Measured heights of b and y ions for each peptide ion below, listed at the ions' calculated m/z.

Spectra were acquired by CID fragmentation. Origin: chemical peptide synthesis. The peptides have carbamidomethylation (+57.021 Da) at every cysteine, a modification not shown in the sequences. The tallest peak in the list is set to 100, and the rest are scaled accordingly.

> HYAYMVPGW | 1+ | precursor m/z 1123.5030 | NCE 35
	359.1714: 1 = y3
	372.1666: 1 = b3
	458.2398: 1 = y4
	535.2300: 3 = b4
	589.2803: 1 = y5
	666.2704: 13 = b5
	752.3436: 1 = y6
	765.3389: 100 = b6
	823.3807: 1 = y7
	862.3916: 2 = b7
	919.4131: 5 = b8
	986.4440: 1 = y8

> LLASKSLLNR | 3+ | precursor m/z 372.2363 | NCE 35
	145.0846: 1 = y2^2+
	175.1190: 1 = y1
	201.6266: 1 = y3^2+
	227.1754: 12 = b2
	257.1734: 1 = b5^2+
	258.1686: 1 = y4^2+
	289.1619: 1 = y2
	298.2125: 1 = b3
	300.6894: 1 = b6^2+
	301.6847: 1 = y5^2+
	357.2314: 1 = b7^2+
	365.7321: 1 = y6^2+
	385.2445: 1 = b4
	402.2459: 2 = y3
	409.2481: 3 = y7^2+
	413.7735: 1 = b8^2+
	444.7667: 100 = y8^2+
	501.3087: 12 = y9^2+
	513.3395: 1 = b5
	515.3300: 1 = y4
	600.3715: 1 = b6
	602.3621: 1 = y5
	713.4556: 1 = b7
	730.4570: 1 = y6
	817.4890: 1 = y7

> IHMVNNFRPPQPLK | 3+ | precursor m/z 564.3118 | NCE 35
	179.1284: 1 = y3^2+
	243.1577: 1 = y4^2+
	251.1503: 13 = b2
	260.1969: 1 = y2
	298.1547: 1 = b5^2+
	340.2105: 1 = y6^2+
	355.1761: 1 = b6^2+
	357.2496: 4 = y3
	382.1907: 4 = b3
	418.2610: 1 = y7^2+
	481.2592: 1 = b4
	485.3082: 1 = y4
	491.7953: 2 = y8^2+
	506.7609: 1 = b8^2+
	548.8167: 2 = y9^2+
	555.2873: 14 = b9^2+
	582.3610: 1 = y5
	595.3021: 1 = b5
	603.8137: 1 = b10^2+
	605.8382: 4 = y10^2+
	655.3724: 15 = y11^2+
	667.8430: 5 = b11^2+
	679.4138: 3 = y6
	709.3450: 1 = b6
	716.3693: 4 = b12^2+
	720.8926: 100 = y12^2+
	772.9114: 3 = b13^2+
	789.4221: 2 = y13^2+
	835.5148: 1 = y7
	856.4134: 1 = b7
	982.5833: 1 = y8
	1012.5145: 1 = b8
	1096.6262: 1 = y9
	1109.5673: 1 = b9
	1210.6691: 1 = y10
	1309.7375: 1 = y11
	1334.6786: 1 = b11

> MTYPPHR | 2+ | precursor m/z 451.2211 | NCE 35
	175.1190: 4 = y1
	233.0954: 19 = b2
	253.6453: 8 = y4^2+
	312.1779: 1 = y2
	335.1770: 52 = y5^2+
	364.1653: 1 = b6^2+
	385.7008: 7 = y6^2+
	396.1588: 10 = b3
	409.2306: 14 = y3
	493.2115: 3 = b4
	506.2834: 100 = y4
	590.2643: 1 = b5
	669.3467: 51 = y5
	727.3232: 5 = b6
	770.3944: 13 = y6

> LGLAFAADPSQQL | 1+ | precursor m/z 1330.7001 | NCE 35
	388.2191: 1 = y3
	475.2511: 1 = y4
	502.3024: 2 = b5
	572.3038: 90 = y5
	573.3395: 9 = b6
	644.3766: 6 = b7
	687.3308: 30 = y6
	758.3679: 14 = y7
	759.4036: 57 = b8
	829.4050: 18 = y8
	856.4564: 2 = b9
	943.4883: 13 = b10
	976.4734: 32 = y9
	1047.5105: 13 = y10
	1071.5470: 51 = b11
	1160.5946: 7 = y11
	1199.6055: 100 = b12
	1217.6161: 5 = y12